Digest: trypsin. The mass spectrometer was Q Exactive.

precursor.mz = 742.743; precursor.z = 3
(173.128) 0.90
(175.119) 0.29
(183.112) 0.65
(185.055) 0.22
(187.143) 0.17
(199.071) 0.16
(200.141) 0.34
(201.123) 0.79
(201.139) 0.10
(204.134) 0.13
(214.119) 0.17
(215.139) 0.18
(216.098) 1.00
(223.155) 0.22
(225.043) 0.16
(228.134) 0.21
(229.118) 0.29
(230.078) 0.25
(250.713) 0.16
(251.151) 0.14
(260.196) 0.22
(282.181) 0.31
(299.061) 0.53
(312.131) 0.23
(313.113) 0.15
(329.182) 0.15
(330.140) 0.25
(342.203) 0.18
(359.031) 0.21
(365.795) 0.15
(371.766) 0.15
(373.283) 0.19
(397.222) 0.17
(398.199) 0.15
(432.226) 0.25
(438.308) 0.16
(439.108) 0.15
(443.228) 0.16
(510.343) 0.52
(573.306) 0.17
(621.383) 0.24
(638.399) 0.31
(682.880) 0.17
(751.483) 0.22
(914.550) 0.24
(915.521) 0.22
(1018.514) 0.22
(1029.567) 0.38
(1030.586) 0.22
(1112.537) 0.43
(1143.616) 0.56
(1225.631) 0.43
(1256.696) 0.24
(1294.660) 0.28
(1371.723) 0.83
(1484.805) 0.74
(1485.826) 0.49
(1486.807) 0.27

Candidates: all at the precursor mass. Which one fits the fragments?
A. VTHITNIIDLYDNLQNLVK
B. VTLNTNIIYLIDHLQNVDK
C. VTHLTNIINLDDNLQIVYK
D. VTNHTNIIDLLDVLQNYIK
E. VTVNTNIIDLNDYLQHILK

VTVNTNIIDLNDYLQHILK, option E. Match counts for b and y ions: 1 for A, 1 for B, 1 for C, 2 for D and 13 for E.

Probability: 99%
Assignments:
- a(2), 173.128
- b(2)-H2O, 183.112
- y(3)^2+, 187.143
- internal NI-CO, 200.141
- b(2), 201.123
- internal VN, 214.119
- internal NT, 216.098
- internal HI-CO, 223.155
- internal NI, 228.134
- internal ID, 229.118
- internal ND, 230.078
- internal HI, 251.151
- y(2), 260.196
- b(3)-H2O, 282.181
- internal NTN-H2O, 312.131
- internal TNI, 329.182
- internal NTN, 330.140
- internal IID, 342.203
- y(3), 373.283
- y(4), 510.343
- y(5), 638.399
- y(6), 751.483
- y(7), 914.550
- y(8), 1029.567
- y(9), 1143.616
- y(10), 1256.696
- b(12)-H2O, 1294.660
- y(11), 1371.723
- y(12), 1484.805